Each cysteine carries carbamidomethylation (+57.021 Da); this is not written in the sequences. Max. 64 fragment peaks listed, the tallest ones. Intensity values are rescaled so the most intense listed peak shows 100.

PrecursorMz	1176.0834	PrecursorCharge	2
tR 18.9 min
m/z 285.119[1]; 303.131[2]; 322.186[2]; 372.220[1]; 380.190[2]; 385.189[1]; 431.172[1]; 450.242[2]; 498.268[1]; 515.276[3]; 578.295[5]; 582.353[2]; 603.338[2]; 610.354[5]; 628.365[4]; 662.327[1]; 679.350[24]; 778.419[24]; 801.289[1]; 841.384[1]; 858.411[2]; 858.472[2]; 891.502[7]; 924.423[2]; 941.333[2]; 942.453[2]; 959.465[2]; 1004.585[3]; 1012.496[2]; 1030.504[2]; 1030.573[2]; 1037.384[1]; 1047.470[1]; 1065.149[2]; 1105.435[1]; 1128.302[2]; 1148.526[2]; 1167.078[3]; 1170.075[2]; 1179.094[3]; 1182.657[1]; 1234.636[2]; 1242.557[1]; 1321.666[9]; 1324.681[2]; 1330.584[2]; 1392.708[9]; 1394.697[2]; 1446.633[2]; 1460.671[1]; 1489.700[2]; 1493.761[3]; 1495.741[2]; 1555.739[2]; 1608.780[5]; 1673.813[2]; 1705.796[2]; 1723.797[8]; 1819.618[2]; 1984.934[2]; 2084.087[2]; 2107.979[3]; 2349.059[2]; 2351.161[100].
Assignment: ILSNTVDDTASDDLIVTQQFR (confidence 0.99)
PTMs: none
Molecular formula: C100H163N27O38
Theoretical neutral mass: 2350.1652 Da
Precursor error: -5.5 ppm
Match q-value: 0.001
Residues the ladder does not order: I1-V6, T17-Q18, F20-R21
Marked peaks: 285.119 internal-SNT-H2O; 303.131 internal-SNT; 322.186 y(2); 450.242 y(3); 610.354 b(6)-H2O; 628.365 b(6); 662.327 y(5)-NH3; 679.350 y(5); 778.419 y(6); 841.384 b(8)-NH3; 858.411 b(8); 891.502 y(7); 959.465 b(9); 1004.585 y(8); 1012.496 b(10)-H2O; 1030.504 b(10); 1167.078 parent-H2O^2; 1234.636 y(10); 1321.666 y(11); 1392.708 y(12); 1460.671 b(14); 1493.761 y(13); 1555.739 b(15)-H2O; 1608.780 y(14); 1705.796 y(15)-H2O; 1723.797 y(15); 2107.979 y(19)-NH3; 2351.161 parent

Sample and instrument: Sample origin: Halobacterium salinarum NRC-1. The sample: strain: NRC-1; material: cell envelope extract; extract: cell envelope proteins, tryptic digest. The peptides come from proteins digested with trypsin. Run on maXis.